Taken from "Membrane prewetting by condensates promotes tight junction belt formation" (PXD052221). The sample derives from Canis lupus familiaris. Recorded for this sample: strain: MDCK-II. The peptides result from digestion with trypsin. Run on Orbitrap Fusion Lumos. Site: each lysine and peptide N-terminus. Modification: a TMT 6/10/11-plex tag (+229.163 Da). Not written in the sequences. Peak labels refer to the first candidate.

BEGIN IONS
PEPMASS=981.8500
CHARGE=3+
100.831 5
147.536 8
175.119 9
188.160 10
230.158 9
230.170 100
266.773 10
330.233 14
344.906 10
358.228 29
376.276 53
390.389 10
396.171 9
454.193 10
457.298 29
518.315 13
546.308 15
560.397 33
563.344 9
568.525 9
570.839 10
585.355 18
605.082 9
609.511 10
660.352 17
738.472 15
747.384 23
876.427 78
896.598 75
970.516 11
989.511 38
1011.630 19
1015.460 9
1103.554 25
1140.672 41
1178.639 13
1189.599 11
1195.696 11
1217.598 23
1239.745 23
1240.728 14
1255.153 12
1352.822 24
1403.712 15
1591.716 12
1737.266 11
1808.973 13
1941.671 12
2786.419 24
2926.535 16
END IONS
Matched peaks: 230.170 intact tag, 376.276 y1, 518.315 a3, 546.308 b3, 570.839 y5(2+), 660.352 b4, 747.384 b5, 876.427 b6, 896.598 y3, 989.511 b7, 1011.630 y4, 1103.554 b8, 1140.672 y5, 1189.599 a9, 1217.598 b9, 1239.745 y6, 1352.822 y7, 1591.716 b12
Call: TSQNSELNNMQDLVEDYKK
How sure: 99%
Other contenders: none found
Modifications: only the fixed ones | Molecular formula: C117[13C]12H210N29[15N]3O43S | Theoretical neutral mass: 2942.5264 Da | Error: +0.6 ppm | Share of listed intensity explained: 59% | Bond coverage: 13 of 18 | From protein: Keratin, type II cytoskeletal 2 epidermal (KRT2, P35908) | Position in protein: 248-266 | Species: Homo sapiens | Neutral mass: 2942.528 Da | Order not shown by the fragments: T1-Q3, M10-D12, Y17-K18